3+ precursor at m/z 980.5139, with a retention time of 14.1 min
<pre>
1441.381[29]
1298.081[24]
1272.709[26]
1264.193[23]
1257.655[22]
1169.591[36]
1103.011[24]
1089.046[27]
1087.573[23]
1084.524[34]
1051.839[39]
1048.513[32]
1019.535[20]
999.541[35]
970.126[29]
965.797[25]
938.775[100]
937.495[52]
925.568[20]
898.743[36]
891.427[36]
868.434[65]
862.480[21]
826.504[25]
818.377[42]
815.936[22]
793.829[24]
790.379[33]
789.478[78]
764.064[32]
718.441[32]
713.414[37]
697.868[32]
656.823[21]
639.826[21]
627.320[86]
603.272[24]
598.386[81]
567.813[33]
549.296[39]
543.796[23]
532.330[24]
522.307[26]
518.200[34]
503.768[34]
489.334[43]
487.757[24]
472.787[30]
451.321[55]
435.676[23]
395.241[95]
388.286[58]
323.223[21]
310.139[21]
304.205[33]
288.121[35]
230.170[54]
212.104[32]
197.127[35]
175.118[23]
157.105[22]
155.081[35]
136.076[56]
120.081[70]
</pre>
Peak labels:
  120.081 imm. F
  136.076 imm. Y
  288.121 internal-SEA
  451.321 y1
  489.334 b2
  598.386 y2
  713.414 y3
  718.441 b4
  789.478 b5
  826.504 y4
  925.568 y5
  1169.591 b8
Leading candidate: [TMTpro]-ALTQAC[Carbamidomethyl]GYSEAETLTNVLDFK[TMTpro], probability 0.90
Modifications: a TMTpro tag on the N-terminus, carbamidomethylation on C6 and a TMTpro tag on K21
Formula: C117[13C]14H209N27[15N]4O42S
Bond coverage: 9 of 20
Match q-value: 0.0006
Protein match: Disco-interacting protein 2 homolog A (DIP2A, Q14689)
Observed mass: 2938.520 Da
Order not shown by the fragments: A1-L2, T3-Q4, C6-Y8, S9-N16

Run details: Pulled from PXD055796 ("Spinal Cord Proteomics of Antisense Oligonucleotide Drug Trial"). The origin of the sample is Homo sapiens. Sample conditions: run type: fraction series; material: spinal cord tissue; extract: high-pH reversed-phase peptide fraction; fraction: 87. Proteolysis was carried out with trypsin. Recorded with HCD fragmentation (instrument: Orbitrap Astral).